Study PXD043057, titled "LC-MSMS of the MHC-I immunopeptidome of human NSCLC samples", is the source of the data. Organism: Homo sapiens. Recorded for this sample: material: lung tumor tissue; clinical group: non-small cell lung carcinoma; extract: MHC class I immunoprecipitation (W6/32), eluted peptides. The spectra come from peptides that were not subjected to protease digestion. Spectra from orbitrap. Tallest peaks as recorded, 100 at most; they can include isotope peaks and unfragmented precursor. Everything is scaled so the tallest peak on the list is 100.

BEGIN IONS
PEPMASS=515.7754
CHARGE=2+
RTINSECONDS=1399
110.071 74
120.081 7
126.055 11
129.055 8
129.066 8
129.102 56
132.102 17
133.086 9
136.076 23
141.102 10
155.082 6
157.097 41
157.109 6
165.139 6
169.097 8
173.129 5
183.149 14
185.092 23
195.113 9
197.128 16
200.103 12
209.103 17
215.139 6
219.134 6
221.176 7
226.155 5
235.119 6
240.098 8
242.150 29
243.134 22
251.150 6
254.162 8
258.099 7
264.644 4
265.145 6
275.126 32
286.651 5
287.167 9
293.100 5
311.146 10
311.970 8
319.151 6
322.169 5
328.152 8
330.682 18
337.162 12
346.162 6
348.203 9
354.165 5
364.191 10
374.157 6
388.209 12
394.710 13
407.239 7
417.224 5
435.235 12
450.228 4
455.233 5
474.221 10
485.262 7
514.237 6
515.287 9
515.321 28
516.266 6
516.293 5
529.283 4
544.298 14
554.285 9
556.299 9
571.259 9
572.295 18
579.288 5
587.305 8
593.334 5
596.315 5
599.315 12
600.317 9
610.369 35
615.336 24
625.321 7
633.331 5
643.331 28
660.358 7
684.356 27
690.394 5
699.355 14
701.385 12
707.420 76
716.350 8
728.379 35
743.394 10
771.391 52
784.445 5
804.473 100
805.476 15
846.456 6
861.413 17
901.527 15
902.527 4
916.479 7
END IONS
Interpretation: SPLHHAQQL
Confidence: near certain, 99%
Modifications: none
Precursor error: +0.6 ppm
Share of listed intensity explained: 37%
Source protein: Trinucleotide repeat-containing gene 18 protein (TNRC18, O15417)
Residues: 891-899
Precursor neutral mass: 1029.536 Da
Order not fixed by the main ion series: S1-P2, L3-H4
Peak annotations: 110.071 [H immonium]; 132.102 [y1]; 157.097 [a2]; 185.092 [b2]; 242.150 [y2-H2O]; 243.134 [y2-NH3]; 286.651 [b5++]; 322.169 [b6++]; 337.162 [internal HAQ]; 346.162 [internal HHA]; 348.203 [internal PLH]; 388.209 [internal LHH]; 407.239 [a4]; 417.224 [b4-H2O]; 435.235 [b4]; 450.228 [b8++]; 474.221 [internal HHAQ]; 485.262 [internal PLHH]; 544.298 [a5]; 554.285 [b5-H2O]; 556.299 [internal PLHHA]; 572.295 [b5]; 579.288 [y5-NH3]; 596.315 [y5]; 615.336 [a6]; 625.321 [b6-H2O]; 643.331 [b6]; 684.356 [internal PLHHAQ]; 716.350 [y6-NH3]; 743.394 [a7]; 771.391 [b7]; 846.456 [y7]